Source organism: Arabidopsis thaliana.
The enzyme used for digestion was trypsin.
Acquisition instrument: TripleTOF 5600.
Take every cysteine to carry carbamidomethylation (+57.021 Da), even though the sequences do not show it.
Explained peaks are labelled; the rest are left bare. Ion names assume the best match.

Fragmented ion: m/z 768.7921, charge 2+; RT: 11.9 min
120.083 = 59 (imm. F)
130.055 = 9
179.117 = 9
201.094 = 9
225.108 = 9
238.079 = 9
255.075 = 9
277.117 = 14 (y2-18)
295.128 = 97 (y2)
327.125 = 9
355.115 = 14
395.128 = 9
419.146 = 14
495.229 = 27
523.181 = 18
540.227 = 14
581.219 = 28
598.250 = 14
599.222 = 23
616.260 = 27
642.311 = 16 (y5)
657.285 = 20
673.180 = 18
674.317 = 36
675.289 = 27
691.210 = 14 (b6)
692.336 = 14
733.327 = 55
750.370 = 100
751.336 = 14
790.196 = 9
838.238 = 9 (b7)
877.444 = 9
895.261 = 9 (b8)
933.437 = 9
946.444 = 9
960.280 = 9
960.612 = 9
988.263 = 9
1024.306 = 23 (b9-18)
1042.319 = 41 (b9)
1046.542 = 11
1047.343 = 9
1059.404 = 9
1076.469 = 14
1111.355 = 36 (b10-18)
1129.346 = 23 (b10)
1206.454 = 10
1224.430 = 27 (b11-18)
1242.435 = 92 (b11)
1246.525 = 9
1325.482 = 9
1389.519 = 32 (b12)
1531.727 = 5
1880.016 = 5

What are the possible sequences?
1. EESDDDM(+15.99)GFSLFE (0.90)

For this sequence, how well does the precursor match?
Expected m/z 768.7878; deviation +5.6 ppm.

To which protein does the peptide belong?
Large ribosomal subunit protein P2z (RPP2A, P51407), residues 103 to 115 (shared; other genes: 10).

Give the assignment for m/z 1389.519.
Peak m/z 1389.519 -> b12: the first 12 residues (EESDDDMGFSLF), charge 1+.

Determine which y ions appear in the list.
y2 and y5.